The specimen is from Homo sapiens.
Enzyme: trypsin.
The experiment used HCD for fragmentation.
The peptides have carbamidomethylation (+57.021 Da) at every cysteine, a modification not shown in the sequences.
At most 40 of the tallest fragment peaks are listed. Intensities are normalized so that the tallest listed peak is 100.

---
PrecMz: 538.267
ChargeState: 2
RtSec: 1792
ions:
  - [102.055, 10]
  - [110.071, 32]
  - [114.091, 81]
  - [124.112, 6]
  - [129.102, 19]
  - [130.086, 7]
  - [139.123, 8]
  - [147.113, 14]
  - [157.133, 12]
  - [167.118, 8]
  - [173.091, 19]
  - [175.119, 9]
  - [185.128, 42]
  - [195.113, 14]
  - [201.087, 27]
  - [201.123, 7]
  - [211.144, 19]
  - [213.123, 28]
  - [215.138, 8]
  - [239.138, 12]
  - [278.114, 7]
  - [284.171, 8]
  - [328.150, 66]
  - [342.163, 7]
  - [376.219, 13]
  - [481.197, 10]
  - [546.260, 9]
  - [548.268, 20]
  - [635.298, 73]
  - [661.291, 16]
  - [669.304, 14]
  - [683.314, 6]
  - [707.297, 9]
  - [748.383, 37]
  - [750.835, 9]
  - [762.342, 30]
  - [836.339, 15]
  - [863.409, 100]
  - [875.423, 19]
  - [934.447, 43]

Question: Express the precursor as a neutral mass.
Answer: Multiplying (m/z − 1.00728) by 2 gives a neutral mass of 1074.519 Da.

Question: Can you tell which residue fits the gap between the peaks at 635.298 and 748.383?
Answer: gap=113.085; residue=leucine or isoleucine (L/I); residue mass=113.084

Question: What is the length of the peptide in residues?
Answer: It contains 10 residues.

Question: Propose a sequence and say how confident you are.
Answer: (+42.01)-VADISGDTQK (confidence 99%)

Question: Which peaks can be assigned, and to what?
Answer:
114.091 → a1
129.102 → y1-H2O
130.086 → y1-NH3
147.113 → y1
185.128 → a2
195.113 → b2-H2O
201.123 → IS internal
213.123 → b2
328.150 → b3
376.219 → y3
548.268 → y5
635.298 → y6
748.383 → y7
863.409 → y8
934.447 → y9

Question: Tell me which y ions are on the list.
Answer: y1, y3, y5, y6, y7, y8 and y9.